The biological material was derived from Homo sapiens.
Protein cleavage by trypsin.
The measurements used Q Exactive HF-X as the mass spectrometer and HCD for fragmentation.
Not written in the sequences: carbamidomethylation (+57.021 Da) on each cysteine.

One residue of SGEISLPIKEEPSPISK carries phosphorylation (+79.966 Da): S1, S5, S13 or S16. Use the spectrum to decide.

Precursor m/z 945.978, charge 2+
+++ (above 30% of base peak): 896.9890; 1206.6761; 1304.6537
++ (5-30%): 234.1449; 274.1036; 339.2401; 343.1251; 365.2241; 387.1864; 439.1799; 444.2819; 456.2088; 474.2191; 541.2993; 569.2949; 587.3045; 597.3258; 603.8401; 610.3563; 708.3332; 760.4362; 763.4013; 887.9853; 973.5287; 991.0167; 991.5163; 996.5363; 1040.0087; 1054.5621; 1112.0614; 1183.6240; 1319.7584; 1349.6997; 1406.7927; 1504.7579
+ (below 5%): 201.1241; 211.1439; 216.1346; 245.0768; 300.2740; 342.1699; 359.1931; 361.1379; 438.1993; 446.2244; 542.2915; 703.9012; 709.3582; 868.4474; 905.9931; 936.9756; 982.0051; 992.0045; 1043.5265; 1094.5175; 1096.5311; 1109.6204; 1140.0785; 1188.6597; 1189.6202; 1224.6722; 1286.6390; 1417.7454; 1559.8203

y2 at 234.1449 and y4 at 444.2819 can be explained by S13 but not by S16. Judged by b5 at 474.2191, b11 at 1183.6240 and y11 at 1304.6537, the fit is to S13 and not to S5. Modification at S13 explains b3 at 274.1036, b11 at 1183.6240 and y11 at 1304.6537; modification at S1 does not. The residue carrying it is S13: SGEISLPIKEEPS(+79.97)PISK.

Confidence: 99%
Fragment matches: 201.1241 IS internal; 211.1439 LP internal; 216.1346 y2-H2O; 234.1449 y2; 274.1036 b3; 339.2401 PIK internal; 359.1931 a4; 387.1864 b4; 444.2819 y4; 446.2244 a5; 456.2088 b5-H2O; 474.2191 b5; 569.2949 b6-H2O; 587.3045 b6; 597.3258 PIKEE internal; 603.8401 y11-H3PO4^2; 610.3563 y6-H3PO4; 703.9012 y13-H3PO4^2; 708.3332 y6; 760.4362 y14-H3PO4^2; 868.4474 y8-H3PO4; 896.9890 precursor-H3PO4^2; 936.9756 precursor-H2O^2; 996.5363 y9-H3PO4; 1054.5621 b10; 1094.5175 y9; 1109.6204 y10-H3PO4; 1183.6240 b11; 1206.6761 y11-H3PO4; 1286.6390 y11-H2O; 1304.6537 y11; 1319.7584 y12-H3PO4; 1349.6997 b13-H3PO4; 1406.7927 y13-H3PO4; 1417.7454 y12; 1504.7579 y13; 1559.8203 b15-H3PO4